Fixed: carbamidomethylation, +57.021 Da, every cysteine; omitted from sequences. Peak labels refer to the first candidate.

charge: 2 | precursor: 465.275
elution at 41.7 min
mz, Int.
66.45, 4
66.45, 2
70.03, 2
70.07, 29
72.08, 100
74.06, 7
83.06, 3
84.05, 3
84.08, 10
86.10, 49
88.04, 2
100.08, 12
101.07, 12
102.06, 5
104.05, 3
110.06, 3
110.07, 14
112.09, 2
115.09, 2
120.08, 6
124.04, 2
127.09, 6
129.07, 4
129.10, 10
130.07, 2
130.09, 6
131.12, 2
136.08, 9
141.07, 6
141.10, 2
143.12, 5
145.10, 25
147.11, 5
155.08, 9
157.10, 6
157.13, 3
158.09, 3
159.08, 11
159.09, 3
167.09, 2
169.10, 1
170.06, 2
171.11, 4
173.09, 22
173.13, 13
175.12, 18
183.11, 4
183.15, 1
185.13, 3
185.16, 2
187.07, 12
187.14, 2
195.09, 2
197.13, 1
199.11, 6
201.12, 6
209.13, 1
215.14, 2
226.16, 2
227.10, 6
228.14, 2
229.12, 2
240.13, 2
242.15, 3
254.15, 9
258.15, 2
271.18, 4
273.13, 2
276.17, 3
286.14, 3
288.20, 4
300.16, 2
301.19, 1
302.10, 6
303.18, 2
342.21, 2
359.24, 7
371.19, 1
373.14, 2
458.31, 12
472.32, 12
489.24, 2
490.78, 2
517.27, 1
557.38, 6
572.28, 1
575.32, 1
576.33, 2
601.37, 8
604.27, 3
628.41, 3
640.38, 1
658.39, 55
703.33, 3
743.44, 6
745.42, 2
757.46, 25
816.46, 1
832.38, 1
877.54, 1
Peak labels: 175.12 = y1 +R, 288.20 = y2 +L, 359.24 = y3 +A, 472.32 = y4 +L, 601.37 = y5 +E, 301.19 = y5²⁺, 658.39 = y6 +G, 757.46 = y7 +V, 173.09 = b2 +AT, 158.09 = y1-NH3, 271.18 = y2-NH3, 342.21 = y3-NH3, 640.38 = y6-H2O, 155.08 = b2-H2O, 254.15 = b3-H2O, 145.10 = a2, 129.10 = int(VG-CO), 157.10 = int(VG), 157.13 = int(LA-CO), 159.08 = int(GE-CO), 173.13 = int(TV-CO), 183.11 = int(TV-H2O), 185.13 = int(LA), 187.07 = int(GE), 201.12 = int(TV), 240.13 = int(TVG-H2O), 258.15 = int(TVG), 286.14 = int(VGE), 300.16 = int(GEL), 371.19 = int(GELA), 72.08 = V immonium, 74.06 = T immonium, 84.05 = E-H2O immonium, 86.10 = L/I immonium, 102.06 = E immonium, 112.09 = R-NH3 immonium
Ranked matches:
- ATVGELALR	99%
Calculated monoisotopic mass: 928.5342 Da; Explained intensity: 63%; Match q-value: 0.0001; Taxon: Myxococcus xanthus; Observed mass: 928.535 Da; Order taken from the database: A1-T2

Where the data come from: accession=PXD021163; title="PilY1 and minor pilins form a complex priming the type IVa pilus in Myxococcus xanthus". The biological source of the sample is Myxococcus xanthus DK 1622. The study asks how PilY1 and four minor pilins contribute to type IVa pilus extension in Myxococcus xanthus. Label-free proteomics was used on whole-cell extracts of cells grown on CTT agar and on pull-downs of tagged PilY1.3 or PilW3 against tagged GFP controls, to find interaction partners within the pilus machine. Sample details: strain: DK1622 derivative. Protein cleavage by trypsin. Instrument | Q Exactive.